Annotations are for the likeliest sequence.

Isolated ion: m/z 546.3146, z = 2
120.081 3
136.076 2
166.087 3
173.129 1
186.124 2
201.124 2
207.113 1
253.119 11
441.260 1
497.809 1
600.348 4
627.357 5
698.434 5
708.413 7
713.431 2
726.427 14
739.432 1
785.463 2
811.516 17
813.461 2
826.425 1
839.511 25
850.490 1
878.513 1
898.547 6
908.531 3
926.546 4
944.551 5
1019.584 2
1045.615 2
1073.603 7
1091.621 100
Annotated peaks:
  1091.621 parent
  839.511 b7
  811.516 a7
  726.427 b6
  253.119 y2
  708.413 b6-H2O
  898.547 a8
  627.357 b5
  698.434 a6
  926.546 b8
  166.087 y1
  908.531 b8-H2O
  120.081 F immonium
  186.124 a2
  878.513 y7
Interpretation: NVREKVISF (confidence 99%)
Monoisotopic mass: 1090.6135 Da
Intensity explained: 85%
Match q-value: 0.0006
Source protein: TBC1 domain family member 23 (TBC1D23, Q9NUY8)
Location: 500-508
Organism: Homo sapiens

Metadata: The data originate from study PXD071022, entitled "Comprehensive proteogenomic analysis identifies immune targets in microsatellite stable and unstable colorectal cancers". Organism: Homo sapiens. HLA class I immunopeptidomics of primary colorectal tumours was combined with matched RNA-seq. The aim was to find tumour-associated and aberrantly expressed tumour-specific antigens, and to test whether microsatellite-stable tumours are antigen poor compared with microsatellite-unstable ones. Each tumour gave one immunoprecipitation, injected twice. Conditions of this sample: material: primary tumor tissue (colon); clinical group: colorectal adenocarcinoma; extract: HLA class I peptides (W6/32 immunoprecipitation). Digestion: none; peptides measured without protease treatment. Data acquired on Orbitrap Ascend.